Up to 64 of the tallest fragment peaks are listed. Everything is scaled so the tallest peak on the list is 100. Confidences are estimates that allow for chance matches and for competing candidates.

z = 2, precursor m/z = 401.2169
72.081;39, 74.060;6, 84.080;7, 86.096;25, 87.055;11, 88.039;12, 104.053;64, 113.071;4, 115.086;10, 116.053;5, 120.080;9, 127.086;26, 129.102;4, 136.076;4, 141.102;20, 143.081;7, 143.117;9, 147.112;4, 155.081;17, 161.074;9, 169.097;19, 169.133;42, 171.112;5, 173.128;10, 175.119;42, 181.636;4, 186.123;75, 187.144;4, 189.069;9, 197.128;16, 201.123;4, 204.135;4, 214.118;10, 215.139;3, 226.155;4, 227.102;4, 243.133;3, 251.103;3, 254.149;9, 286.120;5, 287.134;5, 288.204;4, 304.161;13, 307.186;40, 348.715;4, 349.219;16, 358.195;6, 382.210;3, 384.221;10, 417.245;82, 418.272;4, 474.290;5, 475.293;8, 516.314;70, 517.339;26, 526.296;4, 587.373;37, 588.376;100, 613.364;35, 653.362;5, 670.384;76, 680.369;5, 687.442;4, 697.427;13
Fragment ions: 175.119 (y1) | 304.161 (y2) | 417.245 (y3) | 516.314 (y4) | 613.364 (y5) | 307.186 (y5++) | 670.384 (y6) | 189.069 (b2) | 286.120 (b3) | 287.134 (y2-NH3) | 653.362 (y6-NH3) | 161.074 (a2) | 127.086 (internal-GP-CO) | 155.081 (internal-GP) | 169.133 (internal-PV-CO) | 197.128 (internal-PV) | 215.139 (internal-LE-CO) | 243.133 (internal-LE) | 254.149 (internal-GPV) | 72.081 (immonium V) | 86.096 (immonium L/I) | 104.053 (immonium M)
Rank 1: MGPVLER - 99%
Chemical formula: C34H60N10O10S | Precursor error: -2.8 ppm | Share of listed intensity explained: 56% | Bonds covered: 6 of 6 | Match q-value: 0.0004

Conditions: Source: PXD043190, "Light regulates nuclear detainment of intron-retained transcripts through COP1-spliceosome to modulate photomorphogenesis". The material is from Arabidopsis thaliana. Sample conditions: genotype: DCS2 overexpression (YFP tag); treatment: immunoprecipitation bait DCS2 (YFP tag). Peptides were generated by digestion with trypsin. Recorded with HCD fragmentation (instrument: Orbitrap Fusion).